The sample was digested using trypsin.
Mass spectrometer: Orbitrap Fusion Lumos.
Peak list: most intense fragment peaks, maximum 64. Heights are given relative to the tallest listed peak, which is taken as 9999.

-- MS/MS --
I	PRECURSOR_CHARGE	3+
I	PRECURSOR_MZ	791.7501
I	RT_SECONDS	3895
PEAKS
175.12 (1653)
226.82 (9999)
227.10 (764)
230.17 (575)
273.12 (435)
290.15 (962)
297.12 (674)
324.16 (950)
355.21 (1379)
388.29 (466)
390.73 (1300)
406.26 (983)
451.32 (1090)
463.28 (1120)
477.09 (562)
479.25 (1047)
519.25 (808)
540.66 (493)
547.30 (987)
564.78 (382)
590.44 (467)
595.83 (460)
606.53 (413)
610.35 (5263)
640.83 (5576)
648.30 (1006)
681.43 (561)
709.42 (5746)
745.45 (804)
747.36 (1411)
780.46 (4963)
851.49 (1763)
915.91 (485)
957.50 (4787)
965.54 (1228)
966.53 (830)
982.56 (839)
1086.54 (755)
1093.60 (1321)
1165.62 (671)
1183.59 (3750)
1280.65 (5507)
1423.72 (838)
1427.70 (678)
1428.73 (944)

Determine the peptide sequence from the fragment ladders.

The 3+ precursor ion, m/z 791.7501, has neutral mass 2372.228 Da.

y series read C-terminus first; origin at water plus a proton (19.018):
y1 175.12: +156.10 = R
y2 290.15: +115.03 = D
y ion 519.25: +229.10 = a gap that may be Q + T (this step gives no order)
y ion 648.30: +129.05 = E
y ion 747.36: +99.06 = V
y ion 957.50: +210.14 = a gap that may be L/I + P (this step gives no order)
y ion 1086.54: +129.04 = E
y ion 1183.59: +97.05 = P
y ion 1280.65: +97.06 = P
Last y -> MH+ (whole peptide): 1092.59 = a gap that this step does not resolve

b ions: N-terminus first, starting mass one proton (1.007):
b1 406.26: +405.25 = T with the terminal +304.21
b2 463.28: +57.02 = G
b3 610.35: +147.07 = F
b4 709.42: +99.07 = V
b5 780.46: +71.04 = A
b6 851.49: +71.03 = A
b7 965.54: +114.05 = N
b8 1093.60: +128.06 = Q

From these steps alone: [+304.2071]-TGFVAANQPPE[210.14]VE[229.10]DR.

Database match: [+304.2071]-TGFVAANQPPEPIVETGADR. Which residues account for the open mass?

210.14 = PI (calculated 210.137)
229.10 = TGA (calculated 229.106)
Total: 2372.230 Da calculated, 2372.228 Da from the precursor.

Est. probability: 99%
Interpreted peaks: 175.12 -> y1 | 227.10 -> internal-PE | 273.12 -> y2-NH3 | 290.15 -> y2 | 324.16 -> internal-PPE | 406.26 -> b1 | 463.28 -> b2 | 479.25 -> y9(2+) | 519.25 -> y5 | 610.35 -> b3 | 640.83 -> y12(2+) | 648.30 -> y6 | 681.43 -> a4 | 709.42 -> b4 | 747.36 -> y7 | 780.46 -> b5 | 851.49 -> b6 | 957.50 -> y9 | 965.54 -> b7 | 1086.54 -> y10 | 1093.60 -> b8 | 1183.59 -> y11 | 1280.65 -> y12